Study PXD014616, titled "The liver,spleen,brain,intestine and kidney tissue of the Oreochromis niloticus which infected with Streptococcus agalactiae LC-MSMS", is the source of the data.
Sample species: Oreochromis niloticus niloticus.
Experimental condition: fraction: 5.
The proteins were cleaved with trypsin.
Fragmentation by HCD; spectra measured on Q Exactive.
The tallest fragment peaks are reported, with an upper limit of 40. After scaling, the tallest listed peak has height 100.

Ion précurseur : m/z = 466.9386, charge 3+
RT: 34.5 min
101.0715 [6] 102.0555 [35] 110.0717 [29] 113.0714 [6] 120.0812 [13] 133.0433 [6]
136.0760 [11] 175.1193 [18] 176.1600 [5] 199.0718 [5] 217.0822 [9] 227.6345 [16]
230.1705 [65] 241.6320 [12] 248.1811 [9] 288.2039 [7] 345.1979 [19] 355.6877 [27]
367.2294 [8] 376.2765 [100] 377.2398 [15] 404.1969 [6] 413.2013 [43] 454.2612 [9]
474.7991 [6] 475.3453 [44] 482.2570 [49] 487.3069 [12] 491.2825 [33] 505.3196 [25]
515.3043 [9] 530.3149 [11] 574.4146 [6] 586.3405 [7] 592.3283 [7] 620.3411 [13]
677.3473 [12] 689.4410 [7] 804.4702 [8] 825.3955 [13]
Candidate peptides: {"(tmt)-DHIDDVVK(tmt)": "99%"}
Modifications: a TMT 6/10/11-plex tag on the N-terminus and a TMT 6/10/11-plex tag on K8
Chemical formula: C56[13C]8H105N13[15N]2O19
Cleavages seen: 7 of 7
From protein: IQ motif containing GTPase activating protein 1 (IQGAP1, A0A669CAF0)
Location: 799-806
Taxon: Oreochromis niloticus
Precursor neutral mass: 1397.794 Da
Order not fixed by the main ion series: none
Fragment annotation: 376.2765 y1, 475.3453 y2, 574.4146 y3, 689.4410 y4, 804.4702 y5, 345.1979 b1, 482.2570 b2, 241.6320 b2(2+), 355.6877 b4(2+), 825.3955 b5, 413.2013 b5(2+), 404.1969 b5-H2O(2+), 454.2612 a2, 110.0717 H immonium, 230.1705 intact tag